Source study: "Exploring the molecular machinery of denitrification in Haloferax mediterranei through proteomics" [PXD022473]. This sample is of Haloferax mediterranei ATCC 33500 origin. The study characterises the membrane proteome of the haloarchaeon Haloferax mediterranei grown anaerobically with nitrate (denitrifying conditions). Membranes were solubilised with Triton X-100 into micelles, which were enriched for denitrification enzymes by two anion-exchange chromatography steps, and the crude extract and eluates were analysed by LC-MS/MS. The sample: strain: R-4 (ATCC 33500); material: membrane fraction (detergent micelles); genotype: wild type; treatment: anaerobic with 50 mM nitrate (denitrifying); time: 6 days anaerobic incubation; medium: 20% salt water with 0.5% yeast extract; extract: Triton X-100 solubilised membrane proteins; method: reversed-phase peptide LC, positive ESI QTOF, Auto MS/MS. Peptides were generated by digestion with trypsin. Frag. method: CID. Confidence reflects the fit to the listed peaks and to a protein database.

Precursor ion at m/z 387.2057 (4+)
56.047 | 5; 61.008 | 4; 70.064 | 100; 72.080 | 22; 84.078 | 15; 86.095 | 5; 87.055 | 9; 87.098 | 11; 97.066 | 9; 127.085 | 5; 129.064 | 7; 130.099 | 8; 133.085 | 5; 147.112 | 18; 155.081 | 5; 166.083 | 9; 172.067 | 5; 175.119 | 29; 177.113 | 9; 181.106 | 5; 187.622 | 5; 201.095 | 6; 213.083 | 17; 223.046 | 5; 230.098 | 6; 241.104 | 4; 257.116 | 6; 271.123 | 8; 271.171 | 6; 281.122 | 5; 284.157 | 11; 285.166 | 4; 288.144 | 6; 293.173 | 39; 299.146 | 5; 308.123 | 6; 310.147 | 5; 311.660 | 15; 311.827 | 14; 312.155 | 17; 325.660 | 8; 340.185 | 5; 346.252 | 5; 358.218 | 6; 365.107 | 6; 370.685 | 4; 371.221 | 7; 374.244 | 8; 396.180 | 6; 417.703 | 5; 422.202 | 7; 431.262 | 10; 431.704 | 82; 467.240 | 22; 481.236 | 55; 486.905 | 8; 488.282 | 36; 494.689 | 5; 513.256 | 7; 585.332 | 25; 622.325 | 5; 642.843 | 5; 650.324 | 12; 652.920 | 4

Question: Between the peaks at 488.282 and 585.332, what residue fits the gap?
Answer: The two peaks differ by 97.050; this matches proline (P), residue mass 97.053.

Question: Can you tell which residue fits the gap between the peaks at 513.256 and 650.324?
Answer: The spacing comes out at 137.068. That corresponds to histidine (H), residue mass 137.059.

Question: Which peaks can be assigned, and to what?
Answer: y1+ = 147.112, y3+ = 374.244, y3++ = 187.622, y4+ = 431.262, y5+ = 488.282, y6+ = 585.332, y6++ = 293.173, b2+ = 129.064, b3+ = 285.166, b5+ = 513.256, b6+ = 650.324, b6++ = 325.660, b8++ = 431.704, b8+++ = 288.144, b9++ = 481.236, b14+++ = 467.240, y12-H2O++ = 622.325, internal-PG-CO = 127.085, internal-PG = 155.081, internal-PDV = 312.155, immonium P = 70.064, immonium V = 72.080, immonium L/I = 86.095, immonium N = 87.055

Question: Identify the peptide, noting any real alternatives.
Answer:
* AGRPMHPDVPGGNLK 0.99